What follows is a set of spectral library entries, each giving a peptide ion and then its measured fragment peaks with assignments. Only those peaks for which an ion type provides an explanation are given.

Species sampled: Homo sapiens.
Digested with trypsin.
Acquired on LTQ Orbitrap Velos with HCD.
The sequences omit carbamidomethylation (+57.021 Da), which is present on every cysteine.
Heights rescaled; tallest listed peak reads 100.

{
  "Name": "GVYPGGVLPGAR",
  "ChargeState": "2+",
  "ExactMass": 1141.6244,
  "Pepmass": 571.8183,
  "peaks": [[86.097,3,"imm(L/I)"],[101.071,23,"internal-GA-CO"],[127.087,8,"internal-PG-CO"],[129.066,8,"internal-GA"],[129.102,11,"a2"],[136.075,100,"imm(Y)"],[155.081,16,"internal-PG"],[157.096,3,"b2"],[158.092,3,"y1-NH3"],[175.119,14,"y1"],[212.103,15,"internal-PGG"],[226.118,3,"internal-PGA"],[229.130,3,"y2-NH3"],[311.171,22,"internal-PGGV"],[383.202,14,"y4-NH3"],[400.229,36,"y4"],[412.241,9,"y9²⁺"],[424.256,4,"internal-PGGVL"],[513.310,16,"y5"],[612.377,4,"y6"],[669.402,17,"y7"],[726.424,45,"y8"],[823.477,37,"y9"]]
}
Chance of being right: 99%